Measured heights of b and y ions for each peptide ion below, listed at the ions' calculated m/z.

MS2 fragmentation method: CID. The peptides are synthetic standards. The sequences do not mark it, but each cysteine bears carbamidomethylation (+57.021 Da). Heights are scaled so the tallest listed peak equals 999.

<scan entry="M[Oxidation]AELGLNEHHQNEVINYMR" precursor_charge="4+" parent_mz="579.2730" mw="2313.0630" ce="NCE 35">
<mzs>175.119 219.080 235.115 292.136 306.159 348.679 383.510 398.213 426.196 435.212 461.206 462.734 464.210 469.223 506.232 507.225 518.228 561.927 583.266 599.621 615.956 618.629 631.312 652.314 656.323 670.311 696.350 699.337 720.844 723.016 745.355 760.333 785.365 795.418 874.398 898.928 923.431 924.461 927.439 1004.963 1011.456 1038.504</mzs>
<intensities>32 47 19 46 78 236 7 29 20 21 45 28 158 262 20 996 31 228 160 80 169 151 17 37 340 38 999 500 79 310 74 772 23 212 18 20 75 43 19 7 51 8</intensities>
<annotation>"y1" "b2" "y3(2+)" "y4(2+)" "y2" "y5(2+)" "b10(3+)" "y6(2+)" "b11(3+)" "y10(3+)" "b4" "y7(2+)" "b12(3+)" "y3" "b9(2+)" "b13(3+)" "b5" "y13(3+)" "y4" "y14(3+)" "b16(3+)" "y15(3+)" "b6" "y10(2+)" "y16(3+)" "b17(3+)" "y5" "y17(3+)" "y11(2+)" "y18(3+)" "b7" "b13(2+)" "y12(2+)" "y6" "b8" "y14(2+)" "b16(2+)" "y7" "y15(2+)" "b17(2+)" "b9" "y8"</annotation>
</scan>

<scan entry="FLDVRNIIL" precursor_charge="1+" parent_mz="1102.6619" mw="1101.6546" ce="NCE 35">
<mzs>358.270 376.187 475.255 628.414 631.356 727.482 745.399 842.509 858.483 955.594 971.567</mzs>
<intensities>1 7 2 11 27 999 17 27 37 3 97</intensities>
<annotation>"y3" "b3" "b4" "y5" "b5" "y6" "b6" "y7" "b7" "y8" "b8"</annotation>
</scan>

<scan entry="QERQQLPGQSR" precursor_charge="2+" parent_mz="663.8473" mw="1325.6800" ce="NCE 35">
<mzs>258.108 262.151 390.210 414.210 447.231 457.246 469.246 533.275 535.297 542.268 544.284 576.791 657.368 783.411 785.426 913.485 937.485 1065.544 1069.586 1152.576</mzs>
<intensities>29 57 52 87 38 20 38 67 999 101 818 105 215 522 127 211 35 118 36 185</intensities>
<annotation>"b2" "y2" "y3" "b3" "y4" "y8(2+)" "b8(2+)" "b9(2+)" "y9(2+)" "b4" "y5" "b10(2+)" "y6" "b6" "y7" "y8" "b8" "b9" "y9" "b10"</annotation>
</scan>

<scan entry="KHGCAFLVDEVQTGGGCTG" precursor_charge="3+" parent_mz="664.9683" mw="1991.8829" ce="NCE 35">
<mzs>242.110 266.161 277.629 323.183 337.118 351.163 394.139 407.705 451.161 457.239 483.213 508.182 514.753 554.250 579.274 628.808 692.838 701.319 737.288 743.361 771.872 800.383 814.403 828.894 836.357 908.909 913.471 932.901 959.433 965.399 1028.498 1080.426 1157.541 1179.495 1256.609 1292.579 1439.647 1485.715</mzs>
<intensities>4 3 3 3 7 16 8 46 6 168 10 19 47 14 95 999 62 15 21 90 29 41 16 46 17 417 15 29 20 8 9 48 18 14 4 3 1 1</intensities>
<annotation>"b4(2+)" "b2" "b5(2+)" "b3" "y3" "b6(2+)" "y4" "b7(2+)" "y5" "b8(2+)" "b4" "y6" "b9(2+)" "b5" "b10(2+)" "b11(2+)" "b12(2+)" "b6" "y8" "b13(2+)" "b14(2+)" "b15(2+)" "b7" "b16(2+)" "y9" "b17(2+)" "b8" "y18(2+)" "b18(2+)" "y10" "b9" "y11" "b10" "y12" "b11" "y13" "y14" "b13"</annotation>
</scan>

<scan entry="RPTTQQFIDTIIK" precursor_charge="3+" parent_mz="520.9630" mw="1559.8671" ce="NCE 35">
<mzs>147.113 178.108 187.144 237.668 254.161 260.197 292.661 295.181 351.723 355.209 356.690 373.281 425.258 430.225 456.257 474.329 486.767 489.287 544.280 553.316 584.315 589.356 594.804 603.840 651.346 654.364 702.440 707.888 712.374 849.508 859.442 972.526 977.567 1087.553 1188.601 1301.685</mzs>
<intensities>1 1 5 4 100 91 89 5 68 40 432 20 169 999 90 53 251 208 82 22 190 370 27 9 82 27 679 167 166 407 77 3 82 1 1 1</intensities>
<annotation>"y1" "b3(2+)" "y3(2+)" "y4(2+)" "b2" "y2" "b5(2+)" "y5(2+)" "y6(2+)" "b3" "b6(2+)" "y3" "y7(2+)" "b7(2+)" "b4" "y4" "b8(2+)" "y8(2+)" "b9(2+)" "y9(2+)" "b5" "y5" "b10(2+)" "y10(2+)" "b11(2+)" "y11(2+)" "y6" "b12(2+)" "b6" "y7" "b7" "b8" "y8" "b9" "b10" "b11"</annotation>
</scan>